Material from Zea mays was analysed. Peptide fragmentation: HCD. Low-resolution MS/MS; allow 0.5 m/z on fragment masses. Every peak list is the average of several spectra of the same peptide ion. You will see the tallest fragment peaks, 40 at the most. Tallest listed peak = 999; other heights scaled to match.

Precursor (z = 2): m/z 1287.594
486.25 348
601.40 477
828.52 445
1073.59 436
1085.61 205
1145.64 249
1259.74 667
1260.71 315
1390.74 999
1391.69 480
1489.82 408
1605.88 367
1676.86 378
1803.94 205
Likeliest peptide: VEAQQSQQADVMDANMVQEEVPK
Reliability: 90%
Mods: none
Theoretical neutral mass: 2573.1738 Da
Order taken from the database: V1-Q7, Q8-D10, D13-A14, N15-M16, V17-Q18, E19-K23
Peak labels:
- y5, 601.40
- y7, 828.52
- y9, 1073.59
- b10, 1085.61
- y11, 1259.74
- y11 M+1, 1260.71
- y12, 1390.74
- y12 M+1, 1391.69
- y13, 1489.82
- y16, 1803.94